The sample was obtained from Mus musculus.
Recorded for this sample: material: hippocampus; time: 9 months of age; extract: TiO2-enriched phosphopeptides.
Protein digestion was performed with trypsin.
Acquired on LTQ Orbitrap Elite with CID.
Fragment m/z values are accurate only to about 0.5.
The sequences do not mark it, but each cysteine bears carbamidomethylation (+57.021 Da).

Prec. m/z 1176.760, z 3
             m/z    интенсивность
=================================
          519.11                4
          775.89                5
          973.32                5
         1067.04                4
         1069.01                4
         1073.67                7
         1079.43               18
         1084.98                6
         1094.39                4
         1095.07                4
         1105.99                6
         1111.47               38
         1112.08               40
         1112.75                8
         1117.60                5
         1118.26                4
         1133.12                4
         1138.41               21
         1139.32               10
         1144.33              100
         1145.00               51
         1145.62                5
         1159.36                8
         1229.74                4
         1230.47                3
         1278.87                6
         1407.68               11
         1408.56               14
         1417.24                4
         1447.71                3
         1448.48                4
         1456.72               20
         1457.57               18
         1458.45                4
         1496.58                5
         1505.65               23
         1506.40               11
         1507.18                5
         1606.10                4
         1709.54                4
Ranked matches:
* SCAAEPEVEPEAHEGDGDKKGS[Phospho]AEGS[Phospho]S[Phospho]DEEGK (35%)
Matched peaks:
- 519.11: b5
- 775.89: y14-H3PO4++
- 973.32: b9
- 1069.01: b20++
- 1079.43: y9-H2O
- 1144.33: prec-H3PO4+++
- 1407.68: b13
- 1456.72: y27-H3PO4++
- 1496.58: y27-H2O++
- 1505.65: y27++